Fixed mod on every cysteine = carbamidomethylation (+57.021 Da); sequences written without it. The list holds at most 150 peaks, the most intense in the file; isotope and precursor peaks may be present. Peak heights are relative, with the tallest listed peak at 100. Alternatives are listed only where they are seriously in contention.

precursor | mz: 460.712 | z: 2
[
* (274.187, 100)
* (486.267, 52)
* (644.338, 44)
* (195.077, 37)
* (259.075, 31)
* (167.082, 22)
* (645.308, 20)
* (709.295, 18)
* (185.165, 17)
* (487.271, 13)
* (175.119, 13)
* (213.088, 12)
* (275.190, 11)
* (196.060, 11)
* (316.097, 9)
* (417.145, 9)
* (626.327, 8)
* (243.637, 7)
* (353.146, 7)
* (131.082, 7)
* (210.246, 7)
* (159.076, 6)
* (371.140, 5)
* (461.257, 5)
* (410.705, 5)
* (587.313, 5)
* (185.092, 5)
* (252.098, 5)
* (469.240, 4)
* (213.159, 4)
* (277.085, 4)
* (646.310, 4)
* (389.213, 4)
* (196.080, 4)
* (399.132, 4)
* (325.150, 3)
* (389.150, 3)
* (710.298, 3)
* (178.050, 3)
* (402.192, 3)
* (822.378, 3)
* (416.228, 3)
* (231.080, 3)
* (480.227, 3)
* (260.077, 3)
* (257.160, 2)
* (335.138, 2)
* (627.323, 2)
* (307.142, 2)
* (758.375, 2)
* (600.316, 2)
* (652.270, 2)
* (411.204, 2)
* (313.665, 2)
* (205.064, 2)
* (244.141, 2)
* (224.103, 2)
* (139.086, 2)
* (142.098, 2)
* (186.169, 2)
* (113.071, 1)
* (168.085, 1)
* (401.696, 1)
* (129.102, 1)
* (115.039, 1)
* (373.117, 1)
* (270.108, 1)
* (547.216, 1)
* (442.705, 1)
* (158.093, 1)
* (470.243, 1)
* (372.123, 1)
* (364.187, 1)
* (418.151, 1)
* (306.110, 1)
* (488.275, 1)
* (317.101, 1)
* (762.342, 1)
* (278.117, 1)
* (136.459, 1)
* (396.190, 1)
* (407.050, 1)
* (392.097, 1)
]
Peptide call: EM[Oxidation]GTPDVR
Match probability: 0.99
Modified residues: oxidation on M2
Molecular formula: C36H61N11O15S
Bonds covered: 7 of 7
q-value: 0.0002
Protein: Large ribosomal subunit protein eL31 (RPL31, P62899)
Measured neutral mass: 919.409 Da
Matched peaks: 131.082 -> internal GT-28, 158.093 -> y1-17, 159.076 -> internal GT, 175.119 -> y1, 205.064 -> internal M[Oxidation]G, 213.088 -> b2-64, 243.637 -> y4^2, 244.141 -> y4^2 isotope, 257.160 -> y2-17, 259.075 -> b2-18, 260.077 -> b2-18 isotope, 270.108 -> b3-64, 274.187 -> y2, 275.190 -> y2 isotope, 277.085 -> b2, 306.110 -> a3, 313.665 -> y6-18^2, 316.097 -> b3-18, 317.101 -> b3-18 isotope, 389.213 -> y3, 396.190 -> y7^2, 417.145 -> b4-18, 418.151 -> b4-18 isotope, 469.240 -> y4-17, 470.243 -> y4-17 isotope, 486.267 -> y4, 487.271 -> y4 isotope, 488.275 -> y4 2nd isotope, 587.313 -> y5, 626.327 -> y6-18, 644.338 -> y6

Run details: The origin of the sample is Homo sapiens. enzyme=trypsin. Instrument: LTQ Orbitrap; fragmentation: HCD.